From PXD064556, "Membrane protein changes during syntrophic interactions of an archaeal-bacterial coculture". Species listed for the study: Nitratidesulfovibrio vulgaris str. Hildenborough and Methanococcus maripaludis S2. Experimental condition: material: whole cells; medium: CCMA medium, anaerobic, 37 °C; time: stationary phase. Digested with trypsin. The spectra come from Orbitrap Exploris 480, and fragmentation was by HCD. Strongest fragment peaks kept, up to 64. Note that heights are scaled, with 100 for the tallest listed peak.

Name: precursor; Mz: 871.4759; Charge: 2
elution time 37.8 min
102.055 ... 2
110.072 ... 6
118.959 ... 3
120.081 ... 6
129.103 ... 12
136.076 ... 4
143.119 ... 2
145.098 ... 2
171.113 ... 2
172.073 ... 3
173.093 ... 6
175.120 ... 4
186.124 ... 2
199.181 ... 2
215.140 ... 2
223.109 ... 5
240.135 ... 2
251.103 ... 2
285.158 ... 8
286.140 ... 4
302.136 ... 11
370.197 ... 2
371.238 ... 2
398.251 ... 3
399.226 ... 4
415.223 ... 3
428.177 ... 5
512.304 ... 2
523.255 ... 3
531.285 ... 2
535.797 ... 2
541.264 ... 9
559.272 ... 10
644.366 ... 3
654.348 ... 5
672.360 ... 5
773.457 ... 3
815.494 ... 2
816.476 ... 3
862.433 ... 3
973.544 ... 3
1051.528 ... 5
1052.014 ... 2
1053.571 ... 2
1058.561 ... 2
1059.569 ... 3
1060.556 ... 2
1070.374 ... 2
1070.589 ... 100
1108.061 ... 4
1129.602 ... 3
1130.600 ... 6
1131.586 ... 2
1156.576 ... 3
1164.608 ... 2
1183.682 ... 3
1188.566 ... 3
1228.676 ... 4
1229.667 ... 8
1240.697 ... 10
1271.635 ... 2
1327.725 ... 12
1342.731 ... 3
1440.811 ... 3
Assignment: TAELSGIPAETILEAAR
Confidence: 0.50
Close rivals: TAEISGIPAETIIEAAR (0.50)
Peak labels for the leading candidate:
| m/z | ion |
|---|---|
| 102.055 | imm(E) |
| 143.119 | int. GI-CO |
| 145.098 | a2 |
| 171.113 | int. GI |
| 173.093 | b2 |
| 175.120 | y1 |
| 215.140 | int. TI |
| 302.136 | b3 |
| 415.223 | b4 |
| 535.797 | y10++ |
| 541.264 | b6-H2O |
| 559.272 | b6 |
| 644.366 | a7 |
| 654.348 | b7-H2O |
| 672.360 | b7 |
| 773.457 | y7 |
| 973.544 | y9 |
| 1053.571 | y10-NH3 |
| 1070.589 | y10 |
| 1183.682 | y11 |
| 1240.697 | y12 |
| 1327.725 | y13 |
| 1440.811 | y14 |